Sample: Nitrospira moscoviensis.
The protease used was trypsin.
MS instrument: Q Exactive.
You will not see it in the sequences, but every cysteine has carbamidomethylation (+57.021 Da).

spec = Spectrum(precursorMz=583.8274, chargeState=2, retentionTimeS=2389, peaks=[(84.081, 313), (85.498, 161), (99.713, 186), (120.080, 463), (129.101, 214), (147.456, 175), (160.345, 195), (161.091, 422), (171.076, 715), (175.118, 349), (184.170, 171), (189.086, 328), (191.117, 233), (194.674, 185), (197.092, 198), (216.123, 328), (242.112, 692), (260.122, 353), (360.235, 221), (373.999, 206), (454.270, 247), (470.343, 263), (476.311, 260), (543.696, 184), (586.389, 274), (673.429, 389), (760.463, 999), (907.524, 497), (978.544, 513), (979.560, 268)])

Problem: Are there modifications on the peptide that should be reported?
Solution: No, none.

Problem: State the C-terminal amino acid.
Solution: R, that is, arginine.

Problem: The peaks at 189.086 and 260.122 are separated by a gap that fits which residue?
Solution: The step is 71.036; alanine (A) has residue mass 71.037 and matches it.

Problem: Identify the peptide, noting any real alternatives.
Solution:
1) TSAFSSLIGKR, probability 99%

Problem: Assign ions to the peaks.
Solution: [(84.08, "immonium K-NH3"), (120.08, "immonium F"), (161.09, "a2"), (171.08, "b2-H2O"), (175.12, "y1"), (189.09, "b2"), (242.11, "b3-H2O"), (260.12, "b3"), (360.24, "y3"), (454.27, "y8++"), (673.43, "y6"), (760.46, "y7"), (907.52, "y8")]

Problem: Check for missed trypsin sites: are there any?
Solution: Yes, 1; the enzyme did not cut after K10.

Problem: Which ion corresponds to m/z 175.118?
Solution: m/z 175.118 is due to y1, that is, the last residue (R), charge 1+.

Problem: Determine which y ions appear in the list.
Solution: y1, y3, y6, y7 and y8.

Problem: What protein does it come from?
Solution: Putative peptidase (tldD, A0A0K2GAC9), residues 290 to 300.